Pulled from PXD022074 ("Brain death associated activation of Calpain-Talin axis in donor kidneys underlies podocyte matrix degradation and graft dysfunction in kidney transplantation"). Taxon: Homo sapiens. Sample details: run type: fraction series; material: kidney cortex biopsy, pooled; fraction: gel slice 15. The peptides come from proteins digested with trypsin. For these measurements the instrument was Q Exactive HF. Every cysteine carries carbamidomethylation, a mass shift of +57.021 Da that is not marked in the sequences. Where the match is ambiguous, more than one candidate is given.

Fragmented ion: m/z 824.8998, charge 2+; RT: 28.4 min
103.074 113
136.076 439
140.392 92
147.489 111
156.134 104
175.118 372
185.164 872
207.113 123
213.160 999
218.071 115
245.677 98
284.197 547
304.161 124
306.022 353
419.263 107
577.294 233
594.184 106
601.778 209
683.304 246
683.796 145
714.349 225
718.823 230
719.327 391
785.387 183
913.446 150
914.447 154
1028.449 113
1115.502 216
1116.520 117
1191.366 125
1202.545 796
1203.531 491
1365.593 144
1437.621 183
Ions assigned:
  175.118 y1 +R
  304.161 y2 +E
  577.294 y5 +SSV
  714.349 y6 +H
  785.387 y7 +A
  913.446 y8 +Q
  1115.502 y10 +SD
  1202.545 y11 +S
  601.778 y11^2
  1365.593 y12 +Y
  683.304 y12^2
  718.823 y13^2 +A
  213.160 b2 +LV
  284.197 b3 +A
  185.164 a2
  136.076 immonium Y
  719.327 y13^2 isotope
  914.447 y8 isotope
Candidate peptides:
  LVAYSSDQAHSSVER 99%
Elemental formula: C69H109N21O26 | Calculated monoisotopic mass: 1647.7853 Da | Explained intensity: 72% | Observed mass: 1647.785 Da | Order taken from the database: L1-V2, S6-D7, S11-V13